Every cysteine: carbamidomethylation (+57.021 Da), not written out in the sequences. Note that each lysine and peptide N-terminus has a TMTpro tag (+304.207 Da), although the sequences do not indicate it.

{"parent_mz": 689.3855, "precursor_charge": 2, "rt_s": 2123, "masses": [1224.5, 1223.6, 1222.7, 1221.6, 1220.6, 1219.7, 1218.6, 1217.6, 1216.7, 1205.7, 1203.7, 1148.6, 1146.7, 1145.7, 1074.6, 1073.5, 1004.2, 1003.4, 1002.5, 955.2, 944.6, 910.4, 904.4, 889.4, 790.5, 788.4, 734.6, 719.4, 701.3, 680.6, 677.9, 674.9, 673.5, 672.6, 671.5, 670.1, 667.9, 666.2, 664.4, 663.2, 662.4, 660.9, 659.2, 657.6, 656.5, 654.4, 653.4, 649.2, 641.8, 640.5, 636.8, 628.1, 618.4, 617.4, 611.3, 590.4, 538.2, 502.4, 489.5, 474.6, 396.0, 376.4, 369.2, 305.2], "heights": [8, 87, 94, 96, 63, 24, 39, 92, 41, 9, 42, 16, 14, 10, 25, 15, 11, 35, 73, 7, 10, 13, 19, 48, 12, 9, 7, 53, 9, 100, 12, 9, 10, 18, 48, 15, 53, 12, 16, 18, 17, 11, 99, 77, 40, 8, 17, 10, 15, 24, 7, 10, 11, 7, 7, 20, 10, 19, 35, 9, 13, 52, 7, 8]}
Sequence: AITEANVAER (99%)
Calculated mass: 1376.7584 Da; Intensity explained: 33%; Backbone bonds with an ion: 8 of 9; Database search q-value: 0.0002; Measured neutral mass: 1376.756 Da
What each peak is: 376.4 b1+ | 590.4 b3+ | 659.2 y6+ | 680.6 p-H2O++ | 701.3 b4-H2O+ | 719.4 b4+ | 788.4 y7+ | 790.5 b5+ | 889.4 y8+ | 904.4 b6+ | 1002.5 y9+ | 1003.4 y9+ isotope | 1074.6 b8+ | 1203.7 b9+

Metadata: The biological material was derived from Homo sapiens. Urea lysis, reduction/alkylation, LysC/trypsin digestion, TMTpro 16-plex labelling, high-pH RP fractionation (24 proteome fractions; Fe-NTA then TiO2 phosphoenrichment), nanoLC C18 120 min on Orbitrap Fusion Lumos, SPS-MS3 for proteome, HCD MS2 for phosphoproteome. Recorded for this sample: material: cultured cells; health: pancreatic ductal adenocarcinoma (KRAS mutant); extract: total peptides (global proteome); multiplexed conditions: SCH772984 1 uM vs vehicle (DMSO), 1 h and 24 h; fraction: 8. Proteolysis was carried out with trypsin. Fragmentation was carried out by CID, with Orbitrap Fusion Lumos as the instrument. MS2 resolution: low (0.5 m/z tolerance).